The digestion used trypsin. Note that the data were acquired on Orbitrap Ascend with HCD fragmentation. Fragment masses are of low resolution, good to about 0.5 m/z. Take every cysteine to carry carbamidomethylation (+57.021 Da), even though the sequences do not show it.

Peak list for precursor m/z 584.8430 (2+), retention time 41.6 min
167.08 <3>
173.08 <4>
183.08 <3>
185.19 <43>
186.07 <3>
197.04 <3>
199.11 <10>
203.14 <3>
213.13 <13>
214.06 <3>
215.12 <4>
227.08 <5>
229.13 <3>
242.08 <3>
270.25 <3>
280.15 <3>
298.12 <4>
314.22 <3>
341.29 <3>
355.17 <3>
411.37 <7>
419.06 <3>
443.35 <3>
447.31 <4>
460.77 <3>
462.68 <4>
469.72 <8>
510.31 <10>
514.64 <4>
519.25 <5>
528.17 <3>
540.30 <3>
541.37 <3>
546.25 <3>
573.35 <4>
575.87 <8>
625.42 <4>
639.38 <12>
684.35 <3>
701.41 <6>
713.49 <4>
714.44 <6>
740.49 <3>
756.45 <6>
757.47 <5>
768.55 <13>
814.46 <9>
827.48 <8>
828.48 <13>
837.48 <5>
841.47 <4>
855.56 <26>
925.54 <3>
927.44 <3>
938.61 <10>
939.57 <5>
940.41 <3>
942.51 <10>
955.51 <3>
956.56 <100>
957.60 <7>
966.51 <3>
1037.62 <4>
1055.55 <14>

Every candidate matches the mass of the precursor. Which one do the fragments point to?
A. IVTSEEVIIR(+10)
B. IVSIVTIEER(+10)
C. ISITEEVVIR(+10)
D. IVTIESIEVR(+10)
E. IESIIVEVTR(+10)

Answer A: IVTSEEVIIR(+10).

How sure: 0.99
Interpreted peaks: 167.08 y1-H2O+; 185.19 y1+ or a2+; 213.13 b2+; 280.15 y2-H2O+; 298.12 y2+; 314.22 b3+; 411.37 y3+; 469.72 y8-H2O++; 510.31 y4+; 575.87 precursor-H2O++; 639.38 y5+; 740.49 b7-H2O+; 768.55 y6+; 837.48 y7-H2O+; 855.56 y7+; 938.61 y8-H2O+; 956.56 y8+; 957.60 y8+ isotope; 966.51 b9-H2O+; 1037.62 y9-H2O+; 1055.55 y9+